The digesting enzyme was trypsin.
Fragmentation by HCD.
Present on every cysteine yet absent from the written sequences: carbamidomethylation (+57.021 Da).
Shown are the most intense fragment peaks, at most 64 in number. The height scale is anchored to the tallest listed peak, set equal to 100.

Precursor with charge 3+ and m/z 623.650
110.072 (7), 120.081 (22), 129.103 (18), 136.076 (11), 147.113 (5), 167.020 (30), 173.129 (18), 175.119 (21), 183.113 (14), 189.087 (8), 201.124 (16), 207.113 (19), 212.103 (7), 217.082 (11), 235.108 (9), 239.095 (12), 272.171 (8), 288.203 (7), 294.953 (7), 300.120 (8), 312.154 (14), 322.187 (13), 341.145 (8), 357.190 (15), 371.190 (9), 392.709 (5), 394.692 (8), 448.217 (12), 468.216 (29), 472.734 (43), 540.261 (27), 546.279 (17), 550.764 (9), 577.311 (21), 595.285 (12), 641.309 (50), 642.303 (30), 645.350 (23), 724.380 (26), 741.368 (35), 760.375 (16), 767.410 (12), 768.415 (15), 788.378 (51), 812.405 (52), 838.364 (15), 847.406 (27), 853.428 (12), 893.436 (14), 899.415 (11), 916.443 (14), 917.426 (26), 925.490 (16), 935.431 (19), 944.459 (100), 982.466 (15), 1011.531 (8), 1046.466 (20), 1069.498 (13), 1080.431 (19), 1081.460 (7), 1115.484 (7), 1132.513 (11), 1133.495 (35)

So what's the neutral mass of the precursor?
Computed: 1867.928 Da. Method: (m/z − 1.00728) × 3.

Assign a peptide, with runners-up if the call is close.
AVGHYNVAIPSDVSHFR (prob. 99%)

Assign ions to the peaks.
175.12 y1, 322.19 y2, 546.28 y4, 645.35 y5, 760.38 y6, 847.41 y7, 944.46 y8, 472.73 y8^2+, 642.30 b6, 741.37 b7, 371.19 b7^2+, 812.41 b8, 925.49 b9, 300.12 int. PSD, 448.22 int. YNVA, 110.07 Imm-H, 120.08 Imm-F, 136.08 Imm-Y

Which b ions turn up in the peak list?
b6, b7, b8 and b9.

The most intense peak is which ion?
m/z 944.459 is identified as y8, representing the last 8 residues (PSDVSHFR), charge 1+.

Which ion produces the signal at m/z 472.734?
m/z 472.734 = y8^2+; the last 8 residues (PSDVSHFR), charge 2+.

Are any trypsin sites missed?
Zero missed sites.